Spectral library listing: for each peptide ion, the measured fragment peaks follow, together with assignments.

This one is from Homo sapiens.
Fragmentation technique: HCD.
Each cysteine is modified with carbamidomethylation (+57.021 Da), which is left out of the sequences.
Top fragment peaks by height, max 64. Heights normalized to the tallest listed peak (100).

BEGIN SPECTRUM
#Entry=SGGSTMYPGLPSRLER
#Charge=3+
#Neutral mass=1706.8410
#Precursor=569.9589
197.128[5]
202.082[13] [b3]
219.149[5]
228.097[4]
231.098[4]
233.096[3] [internal-TM]
240.098[3]
261.120[3] [a4]
267.114[3]
268.165[5] [internal-PGL]
271.105[5] [b4-H2O]
289.114[4] [b4]
329.188[9]
342.201[4]
354.143[5]
372.153[5] [b5-H2O]
375.100[5]
379.218[3] [y6++]
390.210[27]
461.247[43]
485.180[5]
490.924[5]
494.169[4]
494.577[4]
504.285[8] [y9-NH3++]
512.799[100] [y9++]
553.212[4]
558.281[4]
560.316[16]
564.286[4]
585.822[5] [y10-NH3++]
594.330[65] [y10++]
602.743[3]
636.871[6]
640.338[5]
657.370[14]
659.850[57] [y11++]
684.404[3]
688.357[4]
701.369[3] [y12-H2O++]
710.374[54] [y12++]
714.390[12]
715.409[4]
731.886[9]
735.879[11]
740.407[8] [y6-NH3]
741.361[12]
747.350[4]
751.279[5]
753.891[22] [y13++]
757.434[4] [y6]
764.390[4]
782.401[26] [y14++]
793.391[4]
805.419[7]
810.908[10] [y15++]
811.413[14] [y15++ M+1]
826.389[5]
827.927[3]
828.429[7]
850.475[3]
910.503[3] [y8-NH3]
1007.559[7] [y9-NH3]
1024.592[6] [y9]
END SPECTRUM
Reliability: 0.99

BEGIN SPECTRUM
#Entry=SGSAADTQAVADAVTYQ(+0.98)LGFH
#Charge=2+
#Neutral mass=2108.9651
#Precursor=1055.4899
145.765[7]
146.337[5]
156.077[30] [y1]
175.119[8]
258.107[9] [internal-AAD]
263.315[8]
285.119[10] [b4-H2O]
287.134[10] [internal-GSAA]
303.131[8] [b4]
356.151[11] [b5-H2O]
360.164[37] [y3]
374.166[15] [b5]
416.176[13] [internal-ADTQ]
473.247[32] [y4]
487.219[10]
489.193[17] [b6]
572.228[14] [b7-H2O]
700.287[15] [b8-H2O]
718.290[12] [b8]
765.358[18] [y6]
771.330[34] [b9-H2O]
789.334[36] [b9]
866.403[60] [y7]
870.384[12] [b10-H2O]
888.408[13] [b10]
965.457[17] [y8]
1036.513[42] [y9]
1151.517[19] [y10]
1152.535[31]
1153.088[15]
1222.573[100] [y11]
1290.558[12]
1321.635[62] [y12]
1338.583[13]
1392.664[62] [y13]
1503.701[12] [y14-NH3]
1520.728[15] [y14]
1622.773[13]
1736.782[12] [y16]
1737.814[43]
1832.992[12]
END SPECTRUM
Reliability: 0.99

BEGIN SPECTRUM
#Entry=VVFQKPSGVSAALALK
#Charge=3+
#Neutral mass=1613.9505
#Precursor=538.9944
199.144[24] [b2]
199.180[2]
219.149[4] [internal-VF-CO]
239.151[10]
240.134[12]
242.081[3]
247.143[1] [internal-VF]
256.165[2] [internal-AAL]
257.161[5] [internal-QK]
259.108[14]
260.197[8] [y2]
276.134[47] [internal-FQ]
331.234[8] [y3]
341.184[4] [internal-PSGV]
343.198[1] [internal-SAAL]
358.711[2]
375.203[2] [internal-VFQ]
387.201[4]
389.218[5]
404.229[4] [internal-FQK]
414.235[3]
444.319[5] [y4]
456.722[2]
465.234[5]
469.278[2]
487.763[1]
493.746[22]
507.303[5] [y11++]
515.353[11] [y5]
549.259[2]
552.290[1]
558.267[9]
570.291[4]
571.352[26] [y12++]
579.325[2]
586.391[6] [y6]
600.374[1]
614.810[18]
626.377[5] [y13-H2O++]
626.862[7] [y13-NH3++]
635.873[1]
671.350[40]
673.424[22] [y7]
683.372[4]
685.359[4]
691.400[2]
708.913[31] [y14++]
726.864[6]
727.379[5]
735.377[1]
744.404[4]
754.404[7]
758.446[9] [y15++]
793.400[1]
827.463[2]
829.515[5] [y9]
843.468[4] [b8]
867.489[5]
882.493[4]
916.549[8] [y10]
995.587[5] [y11-H2O]
1013.597[100] [y11]
1086.616[2]
1141.691[10] [y12]
END SPECTRUM
Reliability: 0.99

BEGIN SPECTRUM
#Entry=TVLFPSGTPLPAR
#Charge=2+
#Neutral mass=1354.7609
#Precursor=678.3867
101.071[4]
110.071[7]
120.081[19] [immonium F]
129.102[30]
130.086[4]
136.075[9]
141.102[9]
143.117[39]
147.112[5]
157.096[3] [internal-PS-CO]
159.091[11]
169.060[3]
169.133[5]
173.128[59] [a2]
175.118[12] [y1]
185.091[4] [internal-PS]
186.086[6]
197.128[4]
199.180[5]
201.123[100] [b2]
211.144[3] [internal-PL]
233.164[12] [internal-LF-CO]
234.123[5]
246.129[3]
254.186[6]
261.157[5] [internal-LF]
269.184[6]
270.182[4]
272.160[5]
299.205[6]
314.207[46] [b3]
325.150[3]
326.180[3] [y3-NH3]
329.188[3]
330.179[3]
343.161[4] [internal-PSGT]
343.208[6] [y3]
348.186[4]
439.245[4] [y9-H2O++]
448.196[5]
448.252[11] [y9++]
553.347[15] [y5]
568.268[6]
593.306[3]
629.302[4]
711.414[6] [y7]
715.339[5]
783.442[4]
798.447[12] [y8]
808.414[11]
815.385[10]
851.464[3]
877.483[5] [y9-H2O]
895.497[98] [y9]
907.484[6]
930.424[8]
944.423[12]
969.540[4]
1042.565[14] [y10]
1043.552[11]
1044.531[3]
1057.505[29]
1155.647[11] [y11]
1185.602[4]
END SPECTRUM
Reliability: 0.99